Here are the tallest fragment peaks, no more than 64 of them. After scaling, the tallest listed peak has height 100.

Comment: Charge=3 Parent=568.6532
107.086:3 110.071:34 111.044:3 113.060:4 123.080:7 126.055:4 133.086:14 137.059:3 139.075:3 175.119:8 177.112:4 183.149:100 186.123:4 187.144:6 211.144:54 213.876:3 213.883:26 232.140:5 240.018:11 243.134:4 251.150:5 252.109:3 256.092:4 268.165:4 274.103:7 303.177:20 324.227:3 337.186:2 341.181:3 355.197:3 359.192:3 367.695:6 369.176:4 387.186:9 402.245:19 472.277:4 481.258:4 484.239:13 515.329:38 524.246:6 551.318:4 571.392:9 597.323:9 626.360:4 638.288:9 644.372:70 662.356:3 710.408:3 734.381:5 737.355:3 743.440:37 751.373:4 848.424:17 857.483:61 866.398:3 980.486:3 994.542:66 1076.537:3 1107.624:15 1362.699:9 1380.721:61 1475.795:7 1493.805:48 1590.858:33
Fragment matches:
| m/z | ion |
|---|---|
| 110.071 | imm. H |
| 175.119 | y1 |
| 183.149 | a2 |
| 211.144 | b2 |
| 232.140 | y2 |
| 243.134 | int. EI |
| 251.150 | int. IH |
| 252.109 | int. HN |
| 256.092 | int. GSE-H2O |
| 268.165 | int. PLG |
| 274.103 | int. GSE |
| 303.177 | y3 |
| 324.227 | b3 |
| 355.197 | int. PLGS |
| 387.186 | int. LGSE |
| 402.245 | y4 |
| 481.258 | b9²⁺ |
| 484.239 | int. PLGSE |
| 515.329 | y5 |
| 597.323 | b6 |
| 626.360 | y6-H2O |
| 644.372 | y6 |
| 662.356 | y12²⁺ |
| 710.408 | b7 |
| 743.440 | y7 |
| 857.483 | y8 |
| 994.542 | y9 |
| 1107.624 | y10 |
| 1362.699 | y13-H2O |
| 1380.721 | y13 |
| 1475.795 | y14-H2O |
| 1493.805 | y14 |
| 1590.858 | y15 |
Sequence: IPLGSEIHNVELVAGR 0.99
Chemical formula: C75H126N22O23; Monoisotopic mass: 1702.9366 Da; Intensity explained: 81%; Backbone bonds with an ion: 14 of 15; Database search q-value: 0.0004; Neutral mass: 1702.938 Da; Residues the ladder does not order: S5-E6

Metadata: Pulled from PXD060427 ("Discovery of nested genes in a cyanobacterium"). The sample under study is from Synechocystis sp. PCC 6803. The study combined ribosome profiling and deep proteomics to identify nested genes in the cyanobacterium Synechocystis sp. PCC 6803. FLAG-tagged proteins, including nested-gene products and their host-gene products, with sfGFP-FLAG as control, were expressed from a rhamnose-inducible plasmid and subjected to anti-FLAG co-immunoprecipitation in triplicate. Experimental condition: strain: PCC 6803 wild type; material: cells; genotype: wild type carrying rhamnose-inducible FLAG-tagged protein plasmid; medium: CD medium, high-density cultivation; time: 24 h after rhamnose induction; extract: anti-FLAG co-immunoprecipitation eluate. Proteins were digested with trypsin. Spectra were acquired on Q Exactive HF. Multiply charged fragments may be listed at their singly charged m/z, since the data were charge-deconvoluted.